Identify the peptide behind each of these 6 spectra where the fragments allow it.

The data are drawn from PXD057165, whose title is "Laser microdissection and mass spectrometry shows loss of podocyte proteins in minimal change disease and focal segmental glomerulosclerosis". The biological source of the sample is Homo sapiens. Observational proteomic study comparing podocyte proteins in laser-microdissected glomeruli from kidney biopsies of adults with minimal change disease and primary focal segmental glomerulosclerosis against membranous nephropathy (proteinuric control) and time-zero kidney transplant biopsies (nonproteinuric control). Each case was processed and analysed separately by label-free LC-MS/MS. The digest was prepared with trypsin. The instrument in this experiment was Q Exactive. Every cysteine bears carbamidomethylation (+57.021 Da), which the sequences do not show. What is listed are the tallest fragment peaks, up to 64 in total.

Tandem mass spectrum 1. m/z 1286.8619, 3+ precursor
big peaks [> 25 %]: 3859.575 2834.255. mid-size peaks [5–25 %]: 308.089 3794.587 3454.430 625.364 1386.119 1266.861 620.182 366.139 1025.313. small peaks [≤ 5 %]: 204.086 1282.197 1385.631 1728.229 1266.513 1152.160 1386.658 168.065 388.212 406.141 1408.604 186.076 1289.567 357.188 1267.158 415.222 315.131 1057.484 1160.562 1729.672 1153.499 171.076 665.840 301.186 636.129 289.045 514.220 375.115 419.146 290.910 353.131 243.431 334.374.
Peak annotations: 301.19 (y3), 625.36 (y7), 1160.56 (y11), 665.84 (y13^2+), 2834.26 (y26), 406.14 (b4), 1025.31 (b9), 620.18 (int. PCSCD)
Putative IDs:
1. SGCTPCSCDPQGAVRDDCEQM(ox)TGLCSCKPGVAGPK (confidence 60%)

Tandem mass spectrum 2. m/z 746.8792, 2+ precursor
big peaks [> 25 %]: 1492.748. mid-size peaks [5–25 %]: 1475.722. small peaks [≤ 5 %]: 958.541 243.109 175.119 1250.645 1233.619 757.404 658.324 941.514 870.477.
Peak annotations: 175.12 (y1), 958.54 (y8), 1250.65 (y10), 243.11 (b2), 658.32 (y5-NH3), 757.40 (y6-NH3), 870.48 (y7-NH3), 941.51 (y8-NH3), 1233.62 (y10-NH3), 1492.75 (precursor)
Putative IDs:
1. NQYEALVETNRR (confidence 90%)
Modified residues: none | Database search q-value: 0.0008 | Order not fixed by the main ion series: N1-Q2, Y3-E4, A5-R11

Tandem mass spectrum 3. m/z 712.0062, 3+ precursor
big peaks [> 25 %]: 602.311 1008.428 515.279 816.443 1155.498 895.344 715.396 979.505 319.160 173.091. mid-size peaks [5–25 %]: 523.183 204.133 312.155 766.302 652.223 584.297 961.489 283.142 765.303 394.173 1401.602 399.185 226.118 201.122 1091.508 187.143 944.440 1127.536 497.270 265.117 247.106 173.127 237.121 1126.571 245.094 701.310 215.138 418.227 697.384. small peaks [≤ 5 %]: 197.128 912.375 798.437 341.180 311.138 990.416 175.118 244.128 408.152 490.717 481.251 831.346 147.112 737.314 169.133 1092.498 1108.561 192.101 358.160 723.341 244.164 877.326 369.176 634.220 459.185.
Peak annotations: 147.11 (y1), 204.13 (y2), 319.16 (y3), 418.23 (y4), 515.28 (y5), 602.31 (y6), 715.40 (y7), 816.44 (y8), 979.51 (y9), 1126.57 (y10), 244.13 (b2), 341.18 (b3), 766.30 (b6), 895.34 (b7), 1008.43 (b8), 1155.50 (b9), 497.27 (y5-H2O), 584.30 (y6-H2O), 697.38 (y7-H2O), 798.44 (y8-H2O), 961.49 (y9-H2O), 481.25 (y9-H2O^2+), 1108.56 (y10-H2O), 226.12 (b2-H2O), 831.35 (b7-CH4SO), 990.42 (b8-H2O), 1401.60 (b11-H2O), 169.13 (int. PV-CO), 173.13 (int. LS-CO), 187.14 (int. TL-CO), 197.13 (int. PV), 201.12 (int. LS), 215.14 (int. TL), 237.12 (int. YT-CO), 245.09 (int. PM(ox)), 247.11 (int. YT-H2O), 265.12 (int. YT), 283.14 (int. FY-CO), 311.14 (int. FY), 312.16 (int. PVD), 358.16 (int. DEI), 369.18 (int. PVDG), 399.19 (int. SPVD), 523.18 (int. PM(ox)YD), 652.22 (int. PM(ox)YDE), 765.30 (int. PM(ox)YDEI)
Putative IDs:
1. DKPM(ox)YDEIFYTLSPVDGK (confidence 99%)
Modified residues: oxidation on M4 | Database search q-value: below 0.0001 | Order not fixed by the main ion series: D1-K2, M4-D6

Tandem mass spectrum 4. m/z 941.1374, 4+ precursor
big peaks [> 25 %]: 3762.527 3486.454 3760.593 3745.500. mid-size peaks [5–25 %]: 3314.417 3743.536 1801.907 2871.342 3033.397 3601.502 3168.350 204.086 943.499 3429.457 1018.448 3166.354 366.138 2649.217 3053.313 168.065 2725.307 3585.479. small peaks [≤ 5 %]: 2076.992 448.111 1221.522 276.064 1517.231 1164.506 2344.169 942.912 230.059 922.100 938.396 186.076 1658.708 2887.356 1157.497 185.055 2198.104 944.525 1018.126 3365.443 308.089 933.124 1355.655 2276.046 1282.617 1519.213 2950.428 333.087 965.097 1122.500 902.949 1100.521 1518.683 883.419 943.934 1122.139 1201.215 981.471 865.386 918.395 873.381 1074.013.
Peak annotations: 865.39 (y7), 1801.91 (y15), 981.47 (y16^2+), 1074.01 (y18^2+), 2276.05 (y19), 883.42 (y22^3+), 1018.13 (y25^3+), 3314.42 (y27), 3429.46 (y28), 3486.45 (y29), 3601.50 (y30), 276.06 (b2), 333.09 (b3), 448.11 (b4)
Putative IDs:
1. CDGDFDCEDRTDEANCPTKRPEEVCGPTQFR (confidence 90%)
Modified residues: only the fixed ones | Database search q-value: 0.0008 | Order not fixed by the main ion series: F5-D6, C7-D9, R10-D12, A14-N15, P17-V24, C25-R31

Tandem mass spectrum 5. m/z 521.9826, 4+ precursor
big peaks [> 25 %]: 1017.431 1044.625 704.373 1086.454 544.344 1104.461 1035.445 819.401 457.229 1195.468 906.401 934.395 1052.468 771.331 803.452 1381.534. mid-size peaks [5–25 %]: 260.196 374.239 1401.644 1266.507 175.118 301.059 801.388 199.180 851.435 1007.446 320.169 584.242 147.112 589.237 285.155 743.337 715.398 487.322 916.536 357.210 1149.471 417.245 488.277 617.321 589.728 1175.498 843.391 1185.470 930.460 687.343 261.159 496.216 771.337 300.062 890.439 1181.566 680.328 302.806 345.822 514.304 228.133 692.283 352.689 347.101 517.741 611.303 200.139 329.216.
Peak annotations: 147.11 (y1), 260.20 (y2), 374.24 (y3), 487.32 (y4), 544.34 (y5), 704.37 (y6), 352.69 (y6^2+), 819.40 (y7), 890.44 (y8), 320.17 (b2), 457.23 (b3), 611.30 (b5), 771.34 (b6), 934.40 (b7), 1035.45 (b8), 345.82 (b8^3+), 1195.47 (b9), 1266.51 (b10), 1381.53 (b11), 357.21 (y3-NH3), 687.34 (y6-NH3), 801.39 (y7-H2O), 1017.43 (b8-H2O), 589.24 (b9-H2O^2+), 589.73 (b9-NH3^2+), 743.34 (a6), 906.40 (a7), 1007.45 (a8), 200.14 (int. LN-CO), 228.13 (int. LN), 285.16 (int. GLN), 347.10 (int. CAD)
Putative IDs:
1. YRHPGCYTCADCGLNLK (confidence 99%)
Modified residues: only the fixed ones | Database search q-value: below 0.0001 | Order not fixed by the main ion series: Y1-R2, P4-G5

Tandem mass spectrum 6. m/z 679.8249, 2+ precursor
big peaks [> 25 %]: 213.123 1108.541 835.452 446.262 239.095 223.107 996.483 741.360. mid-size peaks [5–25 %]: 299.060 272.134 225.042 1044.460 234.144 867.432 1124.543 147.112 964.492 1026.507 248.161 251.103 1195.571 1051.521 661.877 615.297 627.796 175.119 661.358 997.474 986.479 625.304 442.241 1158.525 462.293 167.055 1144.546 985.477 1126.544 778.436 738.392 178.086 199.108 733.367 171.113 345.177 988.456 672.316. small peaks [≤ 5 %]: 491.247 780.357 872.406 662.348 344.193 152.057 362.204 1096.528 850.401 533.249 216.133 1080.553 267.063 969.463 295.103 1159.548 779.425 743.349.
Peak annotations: 147.11 (y1), 248.16 (y2), 462.29 (y4), 778.44 (y7), 835.45 (y8), 964.49 (y9), 1051.52 (y10), 1108.54 (y11), 1195.57 (y12), 251.10 (b2), 223.11 (a2)
Putative IDs:
1. YSGSEGSTQTLTK (confidence 99%)
Modified residues: none | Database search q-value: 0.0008 | Order not fixed by the main ion series: S7-Q9, T10-L11